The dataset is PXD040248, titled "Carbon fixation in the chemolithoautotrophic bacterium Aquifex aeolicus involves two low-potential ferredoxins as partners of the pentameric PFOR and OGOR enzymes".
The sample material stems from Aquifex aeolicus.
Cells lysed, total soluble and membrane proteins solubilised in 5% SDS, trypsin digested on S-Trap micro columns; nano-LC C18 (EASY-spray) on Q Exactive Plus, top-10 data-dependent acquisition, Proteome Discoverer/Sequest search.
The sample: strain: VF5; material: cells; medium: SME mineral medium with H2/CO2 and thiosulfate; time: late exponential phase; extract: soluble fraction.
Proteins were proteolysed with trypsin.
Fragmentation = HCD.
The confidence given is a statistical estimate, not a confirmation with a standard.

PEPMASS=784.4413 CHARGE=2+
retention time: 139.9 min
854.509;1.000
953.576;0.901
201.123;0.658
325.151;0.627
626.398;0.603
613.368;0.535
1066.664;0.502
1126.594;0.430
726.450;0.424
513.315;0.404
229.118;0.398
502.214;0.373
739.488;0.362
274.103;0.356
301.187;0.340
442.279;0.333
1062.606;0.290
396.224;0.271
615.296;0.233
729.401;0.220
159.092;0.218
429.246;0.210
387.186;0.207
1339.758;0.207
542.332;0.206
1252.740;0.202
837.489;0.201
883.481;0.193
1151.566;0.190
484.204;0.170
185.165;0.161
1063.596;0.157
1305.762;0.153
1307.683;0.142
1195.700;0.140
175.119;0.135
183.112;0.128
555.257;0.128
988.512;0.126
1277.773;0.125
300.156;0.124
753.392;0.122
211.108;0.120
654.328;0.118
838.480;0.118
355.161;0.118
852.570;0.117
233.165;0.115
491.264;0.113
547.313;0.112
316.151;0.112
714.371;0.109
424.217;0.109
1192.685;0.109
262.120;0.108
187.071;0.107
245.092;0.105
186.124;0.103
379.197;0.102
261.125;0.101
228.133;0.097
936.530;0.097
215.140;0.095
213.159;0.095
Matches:
  DLSGELVQIALQGPK: secure, 99%
Chemical formula: C69H118N18O23 | Bonds covered: 11 of 14 | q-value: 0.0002 | Protein match: Aminomethyltransferase (gcvT, O67441) | Measured neutral mass: 1566.868 Da | Residues the ladder does not order: D1-L2, G13-K15
Peaks accounted for: 854.509 y(8), 953.576 y(9), 201.123 a(2), 613.368 y(6), 1066.664 y(10), 726.450 y(7), 229.118 b(2), 502.214 b(5), 274.103 internal-SGE, 301.187 y(3), 396.224 internal-LQGP, 615.296 b(6), 429.246 y(4), 387.186 internal-LSGE, 1339.758 y(13), 542.332 y(5), 1252.740 y(12), 837.489 y(8)-NH3, 484.204 b(5)-H2O, 185.165 internal-LV-CO, 1307.683 b(13)-NH3, 1195.700 y(11), 300.156 internal-GEL, 211.108 b(2)-H2O, 355.161 b(4)-H2O, 316.151 b(3), 714.371 b(7), 187.071 internal-GE, 228.133 internal-VQ, 213.159 internal-LV
Probably mixed in: VYTEDGYVEYDYLILAPGIR [z=3] - 175.119 y(1), 442.279 y(4), 513.315 y(5), 626.398 y(6), 852.570 y(8)